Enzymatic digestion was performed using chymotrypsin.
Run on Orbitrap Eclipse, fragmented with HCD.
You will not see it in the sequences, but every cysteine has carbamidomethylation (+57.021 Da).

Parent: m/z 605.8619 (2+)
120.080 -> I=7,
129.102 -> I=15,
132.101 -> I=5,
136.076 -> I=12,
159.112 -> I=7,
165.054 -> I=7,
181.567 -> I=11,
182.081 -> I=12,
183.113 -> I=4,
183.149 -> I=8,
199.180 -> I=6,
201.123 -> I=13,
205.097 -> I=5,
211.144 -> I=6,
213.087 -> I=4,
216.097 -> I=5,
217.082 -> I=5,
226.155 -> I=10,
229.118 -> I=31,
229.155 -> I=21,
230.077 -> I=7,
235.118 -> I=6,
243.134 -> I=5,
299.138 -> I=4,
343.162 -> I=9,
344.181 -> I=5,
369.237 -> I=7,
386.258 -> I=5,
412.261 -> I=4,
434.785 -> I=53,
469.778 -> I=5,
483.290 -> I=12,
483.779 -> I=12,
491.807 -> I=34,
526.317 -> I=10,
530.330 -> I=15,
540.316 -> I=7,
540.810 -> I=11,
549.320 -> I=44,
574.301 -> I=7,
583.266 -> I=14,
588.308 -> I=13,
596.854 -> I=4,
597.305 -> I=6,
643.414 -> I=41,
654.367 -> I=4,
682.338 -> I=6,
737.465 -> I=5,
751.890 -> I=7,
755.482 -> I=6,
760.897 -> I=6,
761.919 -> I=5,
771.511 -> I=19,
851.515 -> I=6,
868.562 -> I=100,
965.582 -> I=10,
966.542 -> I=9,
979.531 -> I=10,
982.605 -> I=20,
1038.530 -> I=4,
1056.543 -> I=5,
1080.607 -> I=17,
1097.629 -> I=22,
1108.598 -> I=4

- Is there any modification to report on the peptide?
  No, none.

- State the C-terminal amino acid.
  L/I = leucine or isoleucine.

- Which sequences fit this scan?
  IDNPKLRELL, probability 99%

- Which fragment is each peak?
  132.10 -> y_1, 201.12 -> a_2, 226.16 -> internal PK, 229.12 -> b_2, 230.08 -> internal DN, 243.13 -> internal EL, 343.16 -> b_3, 386.26 -> y_6^2+, 434.79 -> y_7^2+, 483.29 -> y_8-NH3^2+, 491.81 -> y_8^2+, 530.33 -> y_4, 540.32 -> b_9^2+, 540.81 -> y_9-NH3^2+, 549.32 -> y_9^2+, 596.85 -> parent-H2O^2+, 643.41 -> y_5, 737.47 -> internal PKLREL, 771.51 -> y_6, 868.56 -> y_7, 965.58 -> y_8-NH3, 966.54 -> b_8, 982.61 -> y_8, 1080.61 -> y_9-NH3, 1097.63 -> y_9